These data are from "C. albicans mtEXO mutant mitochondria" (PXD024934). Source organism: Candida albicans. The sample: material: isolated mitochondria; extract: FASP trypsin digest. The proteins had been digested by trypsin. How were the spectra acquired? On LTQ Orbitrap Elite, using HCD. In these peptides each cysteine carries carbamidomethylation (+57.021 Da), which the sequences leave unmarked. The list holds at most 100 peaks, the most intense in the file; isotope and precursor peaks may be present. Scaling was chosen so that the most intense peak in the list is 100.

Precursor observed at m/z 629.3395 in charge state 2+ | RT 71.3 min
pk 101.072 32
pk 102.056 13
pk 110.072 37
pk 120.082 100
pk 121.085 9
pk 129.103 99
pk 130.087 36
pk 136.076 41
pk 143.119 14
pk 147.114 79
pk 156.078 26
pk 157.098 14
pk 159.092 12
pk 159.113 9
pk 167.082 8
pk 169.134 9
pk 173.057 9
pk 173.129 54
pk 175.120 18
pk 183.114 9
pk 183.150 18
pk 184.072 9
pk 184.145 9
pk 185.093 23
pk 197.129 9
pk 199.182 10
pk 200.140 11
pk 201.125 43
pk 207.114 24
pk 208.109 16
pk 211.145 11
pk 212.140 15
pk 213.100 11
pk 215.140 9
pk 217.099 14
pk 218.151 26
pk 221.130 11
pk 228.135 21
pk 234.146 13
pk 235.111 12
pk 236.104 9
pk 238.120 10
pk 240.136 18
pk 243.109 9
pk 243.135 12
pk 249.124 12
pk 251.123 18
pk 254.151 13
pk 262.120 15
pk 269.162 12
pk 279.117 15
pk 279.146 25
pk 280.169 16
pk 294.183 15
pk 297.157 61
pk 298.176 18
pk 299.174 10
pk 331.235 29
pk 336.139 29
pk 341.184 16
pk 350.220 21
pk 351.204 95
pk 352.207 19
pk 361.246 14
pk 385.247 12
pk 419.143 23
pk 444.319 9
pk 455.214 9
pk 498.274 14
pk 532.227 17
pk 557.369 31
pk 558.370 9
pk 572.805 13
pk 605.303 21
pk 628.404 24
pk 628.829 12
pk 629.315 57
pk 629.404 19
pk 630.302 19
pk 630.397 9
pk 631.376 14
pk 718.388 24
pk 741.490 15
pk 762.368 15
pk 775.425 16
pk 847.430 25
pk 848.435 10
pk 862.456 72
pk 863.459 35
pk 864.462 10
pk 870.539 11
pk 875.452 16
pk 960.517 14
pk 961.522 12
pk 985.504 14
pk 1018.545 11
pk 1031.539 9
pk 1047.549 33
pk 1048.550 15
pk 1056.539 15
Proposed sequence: LPSLELSNQTR (85%)
PTMs: none
Elemental formula: C53H92N16O19
Calculated mass: 1256.6725 Da
Error: -6.4 ppm
Share of listed intensity explained: 14%
Protein match: Heat shock protein 60, mitochondrial (HSP60, O74261)
Organism: Candida albicans
Measured neutral mass: 1256.664 Da
Peptide ends: one end was not made by the enzyme
What each peak is:
  101.072 imm Q
  102.056 imm E
  175.120 y1
  183.150 a2
  211.145 b2
  280.169 b3-H2O
  298.176 b3
  572.805 y10^2
  605.303 y5
  718.388 y6
  847.430 y7
  848.435 y7 isotope
  960.517 y8
  961.522 y8 isotope
  1047.549 y9
  1048.550 y9 isotope